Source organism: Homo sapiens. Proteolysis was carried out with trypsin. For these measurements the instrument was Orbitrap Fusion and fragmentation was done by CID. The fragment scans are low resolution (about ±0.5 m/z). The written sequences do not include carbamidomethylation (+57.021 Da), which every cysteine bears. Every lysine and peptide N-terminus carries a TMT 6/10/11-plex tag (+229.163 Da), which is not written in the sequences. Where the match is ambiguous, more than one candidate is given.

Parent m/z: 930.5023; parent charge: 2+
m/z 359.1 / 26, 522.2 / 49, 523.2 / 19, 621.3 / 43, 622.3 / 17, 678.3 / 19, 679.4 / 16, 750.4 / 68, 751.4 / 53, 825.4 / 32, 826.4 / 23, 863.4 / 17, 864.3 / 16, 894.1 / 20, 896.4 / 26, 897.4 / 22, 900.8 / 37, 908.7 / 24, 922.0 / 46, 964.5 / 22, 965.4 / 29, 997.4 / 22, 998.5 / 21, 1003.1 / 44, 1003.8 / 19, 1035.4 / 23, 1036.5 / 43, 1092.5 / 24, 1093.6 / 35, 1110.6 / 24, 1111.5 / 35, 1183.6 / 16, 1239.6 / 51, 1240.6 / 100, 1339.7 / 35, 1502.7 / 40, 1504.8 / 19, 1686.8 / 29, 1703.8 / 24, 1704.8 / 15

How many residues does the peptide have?
Number of residues: 14.

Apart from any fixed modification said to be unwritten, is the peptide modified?
No, nothing to report.

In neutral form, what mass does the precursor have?
1858.990 Da, i.e. (m/z − 1.00728) × 2.

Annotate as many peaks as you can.
359.1 b(1)+, 522.2 b(2)+, 523.2 b(2)+ isotope, 621.3 b(3)+, 622.3 b(3)+ isotope, 678.3 b(4)+, 750.4 y(6)+, 825.4 b(5)+, 863.4 y(7)+, 896.4 b(6)+, 964.5 y(8)+, 997.4 b(7)+, 1035.4 y(9)+, 1092.5 b(8)-H2O+, 1110.6 b(8)+, 1239.6 y(11)+

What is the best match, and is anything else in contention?
1. EYVGFATLPNQVHR, probability 99%

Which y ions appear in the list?
y6, y7, y8, y9 and y11.

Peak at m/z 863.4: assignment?
The annotation at m/z 863.4 is y(7)+, which stands for the last 7 residues (LPNQVHR), charge 1+.

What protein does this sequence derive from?
Septin-4 (SEPTIN4, O43236), residues 123 to 136.